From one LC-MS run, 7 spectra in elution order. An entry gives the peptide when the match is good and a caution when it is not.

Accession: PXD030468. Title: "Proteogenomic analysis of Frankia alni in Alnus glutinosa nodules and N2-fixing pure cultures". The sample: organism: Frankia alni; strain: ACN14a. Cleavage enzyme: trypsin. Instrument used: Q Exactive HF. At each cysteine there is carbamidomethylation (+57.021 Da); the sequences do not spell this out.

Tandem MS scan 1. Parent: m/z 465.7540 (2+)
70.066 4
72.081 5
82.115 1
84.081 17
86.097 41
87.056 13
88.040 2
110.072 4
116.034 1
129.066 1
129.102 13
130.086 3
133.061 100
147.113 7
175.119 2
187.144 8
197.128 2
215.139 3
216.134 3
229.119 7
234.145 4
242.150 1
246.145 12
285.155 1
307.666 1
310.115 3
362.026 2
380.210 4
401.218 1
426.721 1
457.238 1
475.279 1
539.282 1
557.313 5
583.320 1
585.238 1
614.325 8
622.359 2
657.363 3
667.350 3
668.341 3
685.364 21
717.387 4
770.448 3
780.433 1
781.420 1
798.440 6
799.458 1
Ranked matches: unassigned
Precursor neutral mass: 929.493 Da

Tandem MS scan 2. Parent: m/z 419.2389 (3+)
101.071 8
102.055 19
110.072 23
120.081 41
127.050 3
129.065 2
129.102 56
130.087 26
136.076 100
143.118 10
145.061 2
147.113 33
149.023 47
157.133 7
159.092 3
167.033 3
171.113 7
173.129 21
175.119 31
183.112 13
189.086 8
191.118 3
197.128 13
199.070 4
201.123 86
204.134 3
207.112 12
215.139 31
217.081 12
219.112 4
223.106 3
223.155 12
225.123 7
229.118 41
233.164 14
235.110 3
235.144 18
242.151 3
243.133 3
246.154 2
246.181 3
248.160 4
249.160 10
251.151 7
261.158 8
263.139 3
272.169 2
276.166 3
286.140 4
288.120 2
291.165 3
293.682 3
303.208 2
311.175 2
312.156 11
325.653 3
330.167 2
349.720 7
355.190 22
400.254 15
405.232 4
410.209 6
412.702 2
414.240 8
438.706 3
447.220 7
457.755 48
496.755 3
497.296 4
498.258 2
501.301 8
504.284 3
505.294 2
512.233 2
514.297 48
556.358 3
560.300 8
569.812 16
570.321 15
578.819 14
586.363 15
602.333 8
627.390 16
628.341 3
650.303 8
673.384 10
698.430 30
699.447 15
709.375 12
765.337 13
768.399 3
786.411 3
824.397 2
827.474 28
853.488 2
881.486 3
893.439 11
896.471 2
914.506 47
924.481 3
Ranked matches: no reliable match
Precursor neutral mass: 1254.695 Da

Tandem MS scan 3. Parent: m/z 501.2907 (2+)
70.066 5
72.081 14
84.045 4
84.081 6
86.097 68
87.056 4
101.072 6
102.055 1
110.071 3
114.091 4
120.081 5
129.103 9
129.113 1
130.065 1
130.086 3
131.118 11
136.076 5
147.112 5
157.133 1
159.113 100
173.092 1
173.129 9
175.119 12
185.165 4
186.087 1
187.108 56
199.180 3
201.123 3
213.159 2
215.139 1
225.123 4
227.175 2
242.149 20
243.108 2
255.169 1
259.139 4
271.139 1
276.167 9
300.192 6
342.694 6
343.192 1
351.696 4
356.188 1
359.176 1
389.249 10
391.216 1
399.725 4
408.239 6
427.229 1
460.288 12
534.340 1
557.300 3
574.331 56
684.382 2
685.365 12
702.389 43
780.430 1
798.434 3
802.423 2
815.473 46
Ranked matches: not identified
Precursor neutral mass: 1000.567 Da

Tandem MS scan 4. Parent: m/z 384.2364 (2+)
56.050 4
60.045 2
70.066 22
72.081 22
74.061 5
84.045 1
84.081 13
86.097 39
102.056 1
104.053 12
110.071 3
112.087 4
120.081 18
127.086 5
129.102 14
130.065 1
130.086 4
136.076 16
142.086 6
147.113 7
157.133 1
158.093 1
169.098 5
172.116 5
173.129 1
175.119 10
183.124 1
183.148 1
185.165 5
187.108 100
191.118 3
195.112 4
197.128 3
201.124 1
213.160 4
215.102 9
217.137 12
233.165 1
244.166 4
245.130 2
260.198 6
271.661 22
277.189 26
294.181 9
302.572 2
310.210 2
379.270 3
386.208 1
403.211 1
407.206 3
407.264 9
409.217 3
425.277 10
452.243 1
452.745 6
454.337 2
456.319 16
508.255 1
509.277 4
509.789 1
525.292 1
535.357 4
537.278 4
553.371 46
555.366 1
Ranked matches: unassigned
Precursor neutral mass: 766.458 Da

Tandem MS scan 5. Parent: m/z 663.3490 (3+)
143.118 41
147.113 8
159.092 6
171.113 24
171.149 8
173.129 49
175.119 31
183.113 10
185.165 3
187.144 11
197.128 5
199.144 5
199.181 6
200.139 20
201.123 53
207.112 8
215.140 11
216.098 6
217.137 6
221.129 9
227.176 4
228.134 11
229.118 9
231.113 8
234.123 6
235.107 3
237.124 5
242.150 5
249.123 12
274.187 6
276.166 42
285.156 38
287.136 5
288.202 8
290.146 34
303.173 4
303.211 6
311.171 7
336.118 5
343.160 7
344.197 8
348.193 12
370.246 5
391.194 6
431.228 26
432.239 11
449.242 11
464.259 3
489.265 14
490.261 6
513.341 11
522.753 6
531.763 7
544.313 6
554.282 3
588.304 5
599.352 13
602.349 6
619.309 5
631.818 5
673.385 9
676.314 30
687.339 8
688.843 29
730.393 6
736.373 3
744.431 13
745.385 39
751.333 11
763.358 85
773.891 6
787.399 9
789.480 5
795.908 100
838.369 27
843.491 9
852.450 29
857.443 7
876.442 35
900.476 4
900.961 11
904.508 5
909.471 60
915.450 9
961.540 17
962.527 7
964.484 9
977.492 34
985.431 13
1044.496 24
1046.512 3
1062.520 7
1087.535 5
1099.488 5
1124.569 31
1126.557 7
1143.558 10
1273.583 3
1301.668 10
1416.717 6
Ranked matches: {"AVNITINSIGTELTRDDR": 0.98}
Share of listed intensity explained: 33%; Backbone bonds with an ion: 10 of 17; Precursor neutral mass: 1987.025 Da
Annotated peaks: a2 (143.12); b2 (171.11); y1 (175.12); b3 (285.16); y2 (290.15); y9-H2O++ (522.75); y9++ (531.76); y10++ (588.30); y11++ (631.82); y12++ (688.84); y13-H2O++ (736.37); y13++ (745.39); y14-NH3++ (787.40); y14++ (795.91); y15++ (852.45); y16-NH3++ (900.96); y16++ (909.47); y9 (1062.52)

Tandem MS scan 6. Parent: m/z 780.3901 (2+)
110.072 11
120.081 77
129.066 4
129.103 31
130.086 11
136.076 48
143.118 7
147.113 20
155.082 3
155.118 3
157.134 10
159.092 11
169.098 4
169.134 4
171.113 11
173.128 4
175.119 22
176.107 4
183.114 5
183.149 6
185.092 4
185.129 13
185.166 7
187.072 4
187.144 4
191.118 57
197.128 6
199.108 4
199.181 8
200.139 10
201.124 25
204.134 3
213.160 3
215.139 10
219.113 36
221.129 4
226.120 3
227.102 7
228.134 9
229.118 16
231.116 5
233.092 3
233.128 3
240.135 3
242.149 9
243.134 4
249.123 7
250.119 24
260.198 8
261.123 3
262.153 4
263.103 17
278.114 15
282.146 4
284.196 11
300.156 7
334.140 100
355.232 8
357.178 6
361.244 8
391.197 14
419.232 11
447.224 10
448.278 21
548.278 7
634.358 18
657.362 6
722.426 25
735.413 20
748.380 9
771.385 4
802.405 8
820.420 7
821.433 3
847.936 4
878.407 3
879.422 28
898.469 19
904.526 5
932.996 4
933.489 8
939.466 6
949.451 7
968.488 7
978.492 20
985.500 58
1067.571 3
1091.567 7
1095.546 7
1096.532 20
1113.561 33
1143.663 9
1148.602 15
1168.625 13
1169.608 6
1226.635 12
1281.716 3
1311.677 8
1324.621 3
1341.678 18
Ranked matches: {"FTYGLVMEEITTR": 0.70}
Precursor neutral mass: 1558.766 Da
Annotated peaks: imm(F) (120.08); imm(Y) (136.08); y1 (175.12); a2 (221.13); b2-H2O (231.12); b2 (249.12); y6 (748.38); p-H2O++ (771.39); y7 (879.42); y8 (978.49); y9 (1091.57); y10 (1148.60); y11 (1311.68)

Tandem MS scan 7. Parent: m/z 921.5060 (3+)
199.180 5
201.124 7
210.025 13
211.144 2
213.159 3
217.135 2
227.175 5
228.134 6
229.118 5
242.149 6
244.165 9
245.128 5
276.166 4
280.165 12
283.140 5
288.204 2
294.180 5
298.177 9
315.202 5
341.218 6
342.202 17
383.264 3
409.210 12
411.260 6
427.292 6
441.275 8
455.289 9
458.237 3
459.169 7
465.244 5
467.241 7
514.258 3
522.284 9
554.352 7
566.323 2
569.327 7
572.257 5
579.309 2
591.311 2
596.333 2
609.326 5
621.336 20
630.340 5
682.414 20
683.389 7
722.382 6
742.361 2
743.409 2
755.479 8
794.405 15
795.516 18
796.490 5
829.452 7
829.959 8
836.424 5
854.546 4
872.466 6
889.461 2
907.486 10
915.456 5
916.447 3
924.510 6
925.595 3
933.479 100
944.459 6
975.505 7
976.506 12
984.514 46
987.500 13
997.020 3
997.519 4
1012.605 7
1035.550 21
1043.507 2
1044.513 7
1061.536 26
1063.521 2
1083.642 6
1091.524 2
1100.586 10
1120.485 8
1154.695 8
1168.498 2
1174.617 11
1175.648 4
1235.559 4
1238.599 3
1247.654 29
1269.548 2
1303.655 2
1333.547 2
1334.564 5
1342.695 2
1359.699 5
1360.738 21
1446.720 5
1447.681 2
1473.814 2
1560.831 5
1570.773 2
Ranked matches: no confident match
Precursor neutral mass: 2761.496 Da
Some peaks fit a peptide that may have been co-isolated: NAPSIIFIDEIDSIAPK (2+), giving y2 (244.17); b3 (283.14); y3 (315.20); b7 (743.41); y9 (987.50); y10 (1100.59); y11 (1247.65); y12 (1360.74); y13 (1473.81)